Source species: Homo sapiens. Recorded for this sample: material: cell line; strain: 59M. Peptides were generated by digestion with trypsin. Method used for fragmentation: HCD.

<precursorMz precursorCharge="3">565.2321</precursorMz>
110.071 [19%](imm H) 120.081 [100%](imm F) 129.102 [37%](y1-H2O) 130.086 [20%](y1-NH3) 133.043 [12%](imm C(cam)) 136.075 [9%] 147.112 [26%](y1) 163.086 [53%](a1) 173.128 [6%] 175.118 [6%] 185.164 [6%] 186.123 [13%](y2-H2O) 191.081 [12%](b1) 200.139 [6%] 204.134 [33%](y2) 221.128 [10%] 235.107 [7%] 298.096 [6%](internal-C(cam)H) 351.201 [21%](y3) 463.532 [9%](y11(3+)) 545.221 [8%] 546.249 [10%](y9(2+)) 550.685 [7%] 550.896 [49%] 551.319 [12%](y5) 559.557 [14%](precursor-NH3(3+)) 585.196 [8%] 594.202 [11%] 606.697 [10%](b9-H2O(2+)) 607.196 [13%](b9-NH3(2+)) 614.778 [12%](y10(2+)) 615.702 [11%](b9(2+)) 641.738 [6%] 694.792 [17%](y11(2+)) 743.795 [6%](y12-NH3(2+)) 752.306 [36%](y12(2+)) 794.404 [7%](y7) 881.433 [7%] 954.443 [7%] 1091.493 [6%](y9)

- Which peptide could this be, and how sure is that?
  (carb)-FDC(cam)HHC(cam)NESLFGK, confident